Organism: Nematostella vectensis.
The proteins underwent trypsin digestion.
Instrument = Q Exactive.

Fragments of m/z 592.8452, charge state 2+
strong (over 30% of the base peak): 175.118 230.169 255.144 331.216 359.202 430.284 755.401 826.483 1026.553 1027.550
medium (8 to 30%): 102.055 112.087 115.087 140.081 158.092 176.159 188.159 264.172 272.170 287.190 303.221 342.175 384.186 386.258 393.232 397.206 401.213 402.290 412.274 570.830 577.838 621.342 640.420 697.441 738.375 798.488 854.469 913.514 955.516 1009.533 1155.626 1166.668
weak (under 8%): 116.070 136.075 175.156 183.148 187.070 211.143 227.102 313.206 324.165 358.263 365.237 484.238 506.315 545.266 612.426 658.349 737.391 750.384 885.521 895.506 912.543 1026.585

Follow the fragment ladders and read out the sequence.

Precursor record: m/z 592.8452 | charge 2+ | neutral mass 1183.676 Da.

y ladder from the C-terminus, baseline water + proton = 19.018:
y1 175.118: +156.100 = R
y2 272.170: +97.052 = P
y3 359.202: +87.032 = S
y ion 545.266: +186.064 = a gap that could be W, or A + D, or E + G
y ion 658.349: +113.083 = L/I
y ion 755.401: +97.052 = P
y ion 854.469: +99.068 = V
Remainder from the last y ion to MH+: 330.21 = T with the terminal +229.16

b-ion ladder, read starting at the N-terminus, from a single proton (1.007):
b1 331.216: +330.209 = T with the terminal +229.16
b2 430.284: +99.068 = V
b4 640.420: +210.136 = a gap that could be L/I + P
b5 697.441: +57.021 = G
b6 826.483: +129.042 = E
b7 913.514: +87.031 = S
Delta mass, final b ion to full peptide (MH+ minus water): 253.16 = a gap that could be P + R

With a calculated mass of 1183.676 Da, [TMT6plex]-TVPLGESPR is the matched peptide. The masses do not tell L from I, so that choice is not read from the ladders.

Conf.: very strong, 99%
Explained peaks:
102.055: Imm-E
112.087: Imm-R-NH3
158.092: y1-NH3
175.118: y1
183.148: PL-CO internal
187.070: GE internal
211.143: PL internal
230.169: intact tag
255.144: y2-NH3
272.170: y2
303.221: a1
331.216: b1
342.175: y3-NH3
359.202: y3
397.206: PLGE internal
402.290: a2
412.274: b2-H2O
430.284: b2
484.238: PLGES internal
545.266: y5
612.426: a4
640.420: b4
658.349: y6
697.441: b5
737.391: y7-H2O
738.375: y7-NH3
755.401: y7
798.488: a6
826.483: b6
854.469: y8
885.521: a7
895.506: b7-H2O
913.514: b7